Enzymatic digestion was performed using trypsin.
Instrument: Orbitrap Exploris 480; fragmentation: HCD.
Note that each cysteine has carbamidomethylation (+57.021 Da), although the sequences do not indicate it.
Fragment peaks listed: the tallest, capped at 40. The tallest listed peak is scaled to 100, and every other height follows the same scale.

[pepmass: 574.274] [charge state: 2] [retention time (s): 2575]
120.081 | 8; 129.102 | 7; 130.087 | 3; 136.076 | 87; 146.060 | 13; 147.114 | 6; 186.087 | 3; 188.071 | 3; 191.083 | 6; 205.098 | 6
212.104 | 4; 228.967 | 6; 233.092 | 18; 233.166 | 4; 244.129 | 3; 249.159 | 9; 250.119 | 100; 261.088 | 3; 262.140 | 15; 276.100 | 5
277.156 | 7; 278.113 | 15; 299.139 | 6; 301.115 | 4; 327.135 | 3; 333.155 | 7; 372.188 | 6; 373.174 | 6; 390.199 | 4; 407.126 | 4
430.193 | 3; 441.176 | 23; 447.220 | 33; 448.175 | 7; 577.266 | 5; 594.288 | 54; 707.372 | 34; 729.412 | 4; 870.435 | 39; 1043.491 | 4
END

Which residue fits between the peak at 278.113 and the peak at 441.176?
The peaks are 163.063 apart, matching tyrosine (Y) with residue mass 163.063.

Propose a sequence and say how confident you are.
{"NYYIFGQDK": "99%"}

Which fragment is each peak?
y1 147.114, y2 262.140, y3 390.199, y4 447.220, y5 594.288, y6 707.372, y7 870.435, b2 278.113, b3 441.176, y1-H2O 129.102, y1-NH3 130.087, y2-H2O 244.129, y3-H2O 372.188, y3-NH3 373.174, y4-NH3 430.193, y5-NH3 577.266, b2-NH3 261.088, a2 250.119, int GQ 186.087, int FG 205.098, int YI-CO 249.159, int YI 277.156, int YY-CO 299.139, int GQD 301.115, int YY 327.135, int FGQ 333.155, imm. F 120.081, imm. Y 136.076

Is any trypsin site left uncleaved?
No, none.

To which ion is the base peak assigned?
What appears at m/z 250.119 is a2, namely the first 2 residues (NY), charge 1+, minus CO.